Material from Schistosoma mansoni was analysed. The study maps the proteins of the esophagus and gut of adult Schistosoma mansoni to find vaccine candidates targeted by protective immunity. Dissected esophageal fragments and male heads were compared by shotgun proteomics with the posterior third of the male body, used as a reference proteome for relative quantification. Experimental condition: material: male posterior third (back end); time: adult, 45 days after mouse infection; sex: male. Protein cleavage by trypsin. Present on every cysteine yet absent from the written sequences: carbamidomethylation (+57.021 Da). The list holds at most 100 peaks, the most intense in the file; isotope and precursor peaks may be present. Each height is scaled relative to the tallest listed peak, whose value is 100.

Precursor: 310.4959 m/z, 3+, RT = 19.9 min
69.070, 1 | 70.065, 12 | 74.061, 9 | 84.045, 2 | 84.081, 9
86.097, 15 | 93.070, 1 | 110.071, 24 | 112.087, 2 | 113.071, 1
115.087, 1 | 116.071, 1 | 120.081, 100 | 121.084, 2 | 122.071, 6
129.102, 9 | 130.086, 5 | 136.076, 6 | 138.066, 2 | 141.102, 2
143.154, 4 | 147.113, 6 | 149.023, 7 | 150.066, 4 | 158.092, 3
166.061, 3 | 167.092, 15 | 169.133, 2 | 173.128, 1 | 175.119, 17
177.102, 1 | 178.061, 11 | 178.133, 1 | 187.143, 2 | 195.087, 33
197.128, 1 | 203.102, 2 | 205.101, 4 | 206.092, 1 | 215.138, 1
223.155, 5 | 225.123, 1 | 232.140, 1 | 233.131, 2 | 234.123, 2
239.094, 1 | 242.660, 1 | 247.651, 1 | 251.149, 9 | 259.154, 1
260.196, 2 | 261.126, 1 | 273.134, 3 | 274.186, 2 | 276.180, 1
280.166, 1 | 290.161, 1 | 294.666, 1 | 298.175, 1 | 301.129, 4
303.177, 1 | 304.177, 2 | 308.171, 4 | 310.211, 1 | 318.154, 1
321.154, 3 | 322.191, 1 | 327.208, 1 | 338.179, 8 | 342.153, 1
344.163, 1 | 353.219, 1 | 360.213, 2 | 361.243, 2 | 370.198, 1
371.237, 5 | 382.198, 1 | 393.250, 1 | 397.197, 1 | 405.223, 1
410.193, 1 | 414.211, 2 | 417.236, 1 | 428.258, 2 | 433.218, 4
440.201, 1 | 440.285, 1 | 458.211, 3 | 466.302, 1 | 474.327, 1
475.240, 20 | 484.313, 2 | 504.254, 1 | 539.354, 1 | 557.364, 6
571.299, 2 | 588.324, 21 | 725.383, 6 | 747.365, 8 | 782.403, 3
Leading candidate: FGHLHYR (prob. 99%)
Modifications: none; Molecular formula: C44H60N14O9; Mass error: -1.0 ppm; Matched intensity: 64%; Bonds covered: 6 of 6; Protein's organism: Schistosoma mansoni; Measured neutral mass: 928.466 Da
Fragment assignments: 86.10 L/I immonium | 110.07 H immonium | 112.09 R-NH3 immonium | 120.08 F immonium | 121.08 F immonium iso1 | 136.08 Y immonium | 158.09 y1-NH3 | 167.09 GH-CO internal | 175.12 y1 | 177.10 a2 | 195.09 GH internal | 223.16 HL-CO internal | 251.15 HL internal | 273.13 HY-CO internal | 294.67 y4^2 | 301.13 HY internal | 308.17 GHL internal | 321.15 y2-NH3 | 338.18 y2 | 342.15 b3 | 414.21 LHY internal | 458.21 y3-NH3 | 475.24 y3 | 571.30 y4-NH3 | 588.32 y4 | 725.38 y5 | 782.40 y6